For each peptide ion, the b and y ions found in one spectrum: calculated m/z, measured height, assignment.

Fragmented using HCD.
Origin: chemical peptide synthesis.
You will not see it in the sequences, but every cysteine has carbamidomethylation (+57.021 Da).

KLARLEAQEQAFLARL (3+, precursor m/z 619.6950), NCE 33
132.102 <7%> y1
235.166 <1%> b4^2+
242.186 <5%> b2
288.203 <9%> y2
310.200 <4%> y5^2+
313.223 <2%> b3
356.229 <9%> b6^2+
359.240 <44%> y3
391.748 <16%> b7^2+
409.748 <2%> y7^2+
455.777 <32%> b8^2+
469.325 <6%> b4
472.324 <52%> y4
520.298 <40%> b9^2+
538.298 <1%> y9^2+
582.409 <2%> b5
584.328 <28%> b10^2+
619.393 <100%> y5
619.846 <17%> b11^2+
690.430 <98%> y6
711.451 <17%> b6
782.488 <22%> b7
808.449 <38%> y14^2+
818.488 <43%> y7
864.991 <34%> y15^2+
910.547 <19%> b8
947.531 <20%> y8
1039.589 <19%> b9
1075.589 <2%> y9
1146.627 <2%> y10
1167.648 <2%> b10
1238.685 <1%> b11

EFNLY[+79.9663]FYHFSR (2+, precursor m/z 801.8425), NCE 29
175.119 <9%> y1
262.151 <21%> y2
277.118 <15%> b2
391.161 <29%> b3
409.219 <45%> y3
504.245 <5%> b4
546.278 <61%> y4
550.224 <15%> y7^2+
606.766 <30%> y8^2+
663.787 <50%> y9^2+
709.342 <44%> y5
737.321 <12%> y10^2+
747.275 <5%> b5
856.410 <81%> y6
894.343 <5%> b6
1057.407 <4%> b7
1099.440 <100%> y7
1194.466 <5%> b8
1212.524 <36%> y8
1326.567 <24%> y9
1341.534 <2%> b9

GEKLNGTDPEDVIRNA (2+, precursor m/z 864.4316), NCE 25
315.166 <13%> b3
360.199 <11%> y3
428.250 <31%> b4
473.283 <10%> y4
542.293 <18%> b5
572.352 <25%> y5
599.315 <8%> b6
687.378 <6%> y6
700.362 <8%> b7
762.886 <25%> b14^2+
771.400 <44%> y14^2+
815.389 <74%> b8
819.908 <40%> b15^2+
913.474 <100%> y8
1028.501 <12%> y9
1129.548 <15%> y10
1186.570 <25%> y11
1300.613 <38%> y12
1413.697 <16%> y13

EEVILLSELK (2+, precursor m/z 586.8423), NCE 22
147.113 <5%> y1
259.092 <29%> b2
260.197 <6%> y2
358.161 <20%> b3
389.239 <6%> y3
408.265 <9%> y7^2+
457.800 <7%> y8^2+
471.245 <9%> b4
476.271 <59%> y4
584.329 <7%> b5
589.356 <68%> y5
697.413 <4%> b6
702.440 <100%> y6
815.524 <45%> y7
914.592 <29%> y8

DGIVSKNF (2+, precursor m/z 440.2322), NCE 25
166.086 <14%> y1
173.056 <6%> b2
280.129 <8%> y2
286.140 <42%> b3
297.666 <5%> y5^2+
354.208 <7%> y6^2+
385.208 <8%> b4
408.224 <12%> y3
472.240 <6%> b5
495.256 <50%> y4
594.325 <100%> y5
600.335 <1%> b6
707.409 <4%> y6
714.378 <7%> b7

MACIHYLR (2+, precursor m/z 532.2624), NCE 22
175.119 <42%> y1
203.085 <44%> b2
288.203 <23%> y2
363.116 <86%> b3
431.224 <68%> y6^2+
451.266 <72%> y3
466.742 <34%> y7^2+
476.200 <12%> b4
588.325 <100%> y4
613.258 <16%> b5
701.409 <45%> y5
861.440 <33%> y6
932.477 <9%> y7

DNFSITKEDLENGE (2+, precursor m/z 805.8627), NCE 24
148.060 <11%> y1
205.082 <30%> y2
230.077 <86%> b2
319.125 <45%> y3
377.146 <39%> b3
448.167 <17%> y4
464.178 <25%> b4
561.251 <8%> y5
577.262 <8%> b5
582.283 <3%> b10^2+
646.804 <10%> b11^2+
676.278 <3%> y6
678.309 <14%> b6
691.328 <7%> y12^2+
703.825 <11%> b12^2+
732.336 <27%> b13^2+
806.404 <100%> b7
933.416 <19%> y8
935.447 <13%> b8
1034.464 <58%> y9
1050.474 <17%> b9
1147.548 <18%> y10
1163.558 <35%> b10
1234.580 <27%> y11
1292.600 <34%> b11
1381.648 <4%> y12
1406.643 <4%> b12

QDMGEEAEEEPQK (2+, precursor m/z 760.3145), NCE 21
147.113 <15%> y1
244.093 <41%> b2
275.171 <3%> y2
372.224 <100%> y3
375.133 <32%> b3
432.155 <6%> b4
501.267 <56%> y4
544.741 <2%> y9^2+
561.197 <21%> b5
573.251 <14%> y10^2+
630.309 <44%> y5
638.772 <26%> y11^2+
690.240 <16%> b6
696.285 <2%> y12^2+
759.352 <73%> y6
830.389 <85%> y7
890.320 <10%> b8
959.432 <82%> y8
1019.362 <14%> b9
1088.474 <17%> y9
1145.496 <57%> y10
1148.405 <25%> b10
1276.536 <36%> y11
1373.516 <2%> b12
1391.563 <4%> y12

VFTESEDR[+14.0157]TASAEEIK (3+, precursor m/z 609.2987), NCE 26
147.113 <2%> y1
247.144 <16%> b2
260.197 <4%> y2
348.192 <3%> b3
509.780 <1%> y9^2+
564.266 <1%> b5
567.293 <3%> y10^2+
631.815 <2%> y11^2+
675.331 <14%> y12^2+
676.351 <4%> y6
739.852 <14%> y13^2+
790.376 <100%> y14^2+
863.910 <20%> y15^2+

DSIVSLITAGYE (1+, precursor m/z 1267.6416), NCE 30
311.124 <22%> y2
316.150 <100%> b3
368.145 <10%> y3
415.219 <78%> b4
439.182 <24%> y4
502.251 <57%> b5
540.230 <14%> y5
615.335 <69%> b6
728.419 <24%> b7
829.467 <25%> b8

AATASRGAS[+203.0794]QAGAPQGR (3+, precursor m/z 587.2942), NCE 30
143.081 <20%> b2
175.119 <12%> y1
229.130 <30%> y4^2+
232.140 <4%> y2
244.129 <14%> b3
457.252 <91%> y4
528.289 <12%> y5
558.299 <13%> b6
585.310 <100%> y6
656.347 <53%> y7
686.358 <6%> b8
723.358 <14%> y13^2+
758.877 <13%> y14^2+
784.406 <6%> y8
809.401 <32%> y15^2+

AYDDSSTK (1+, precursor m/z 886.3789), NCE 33
147.113 <23%> y1
235.108 <27%> b2
248.160 <50%> y2
335.193 <74%> y3
350.135 <20%> b3
422.225 <100%> y4
465.162 <23%> b4
537.251 <59%> y5
552.194 <14%> b5
652.278 <25%> y6